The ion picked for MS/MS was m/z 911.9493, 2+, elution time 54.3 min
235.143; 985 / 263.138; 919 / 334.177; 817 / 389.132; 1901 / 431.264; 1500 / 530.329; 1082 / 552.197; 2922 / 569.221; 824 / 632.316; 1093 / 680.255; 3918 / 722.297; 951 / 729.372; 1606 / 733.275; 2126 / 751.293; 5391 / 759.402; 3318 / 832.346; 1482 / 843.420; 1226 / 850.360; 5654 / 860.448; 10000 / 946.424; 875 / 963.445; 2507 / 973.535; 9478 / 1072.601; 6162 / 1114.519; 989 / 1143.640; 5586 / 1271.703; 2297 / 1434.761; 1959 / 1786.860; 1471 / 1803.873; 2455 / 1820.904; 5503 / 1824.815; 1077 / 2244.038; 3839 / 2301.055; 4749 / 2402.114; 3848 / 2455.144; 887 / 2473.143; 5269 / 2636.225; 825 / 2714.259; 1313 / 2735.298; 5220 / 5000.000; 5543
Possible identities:
1) DSGEYQAVITNDVGQVK (99%)
PTMs: none | Calculated mass: 1821.8745 Da | Mass error: +5.2 ppm | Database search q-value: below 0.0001 | Precursor neutral mass: 1821.884 Da
Labelled peaks: 389.132 [b4] | 431.264 [y4] | 530.329 [y5] | 552.197 [b5] | 680.255 [b6] | 733.275 [b7-H2O] | 751.293 [b7] | 759.402 [y7] | 832.346 [b8-H2O] | 843.420 [y8-NH3] | 850.360 [b8] | 860.448 [y8] | 946.424 [b9-NH3] | 963.445 [b9] | 973.535 [y9] | 1072.601 [y10] | 1143.640 [y11] | 1271.703 [y12] | 1434.761 [y13]

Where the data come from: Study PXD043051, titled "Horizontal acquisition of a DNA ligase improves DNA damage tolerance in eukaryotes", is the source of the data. Organism(s): Adineta vaga. Experimental condition: material: whole animal soluble protein extract. Enzyme: trypsin. Instrument for these spectra: timsTOF Pro.